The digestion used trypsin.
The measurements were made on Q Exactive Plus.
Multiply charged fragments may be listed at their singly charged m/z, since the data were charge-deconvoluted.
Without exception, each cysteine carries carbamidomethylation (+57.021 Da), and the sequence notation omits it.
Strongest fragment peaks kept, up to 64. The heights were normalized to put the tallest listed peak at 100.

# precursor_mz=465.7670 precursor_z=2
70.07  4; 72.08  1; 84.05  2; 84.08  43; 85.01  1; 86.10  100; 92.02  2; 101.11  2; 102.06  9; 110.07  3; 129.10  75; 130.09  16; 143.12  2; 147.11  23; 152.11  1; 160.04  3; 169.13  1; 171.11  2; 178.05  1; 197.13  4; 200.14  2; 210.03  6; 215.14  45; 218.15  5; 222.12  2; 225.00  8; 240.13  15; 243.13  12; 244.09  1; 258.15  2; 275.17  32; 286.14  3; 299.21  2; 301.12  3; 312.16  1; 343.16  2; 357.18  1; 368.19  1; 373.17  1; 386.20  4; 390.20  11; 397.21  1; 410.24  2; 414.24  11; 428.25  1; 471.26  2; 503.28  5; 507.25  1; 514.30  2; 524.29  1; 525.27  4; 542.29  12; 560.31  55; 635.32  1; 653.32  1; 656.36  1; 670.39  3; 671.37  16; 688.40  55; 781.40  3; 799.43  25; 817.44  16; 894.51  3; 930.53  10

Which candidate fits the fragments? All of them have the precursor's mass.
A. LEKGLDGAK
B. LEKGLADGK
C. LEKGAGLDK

A
The number of matched b and y ions is 11 for A, 8 for B and 7 for C.

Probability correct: 0.99
Peak identities: 84.05 [imm(E-H2O)], 84.08 [imm(K-NH3)], 86.10 [imm(L/I)], 101.11 [imm(K)], 102.06 [imm(E)], 129.10 [y(1)-H2O], 130.09 [y(1)-NH3], 143.12 [int GL-CO], 147.11 [y(1)], 171.11 [int GL], 200.14 [y(2)-H2O], 215.14 [a(2)], 218.15 [y(2)], 243.13 [b(2)], 244.09 [int DGA], 258.15 [y(3)-NH3], 275.17 [y(3)], 286.14 [int GLD], 299.21 [int KGL], 343.16 [int GLDG], 357.18 [int LDGA], 373.17 [y(4)-NH3], 390.20 [y(4)], 410.24 [b(4)-H2O], 428.25 [b(4)], 503.28 [y(5)], 542.29 [y(6)-H2O], 560.31 [y(6)], 656.36 [b(6)], 670.39 [y(7)-H2O], 671.37 [y(7)-NH3], 688.40 [y(7)], 799.43 [y(8)-H2O], 817.44 [y(8)], 930.53 [p]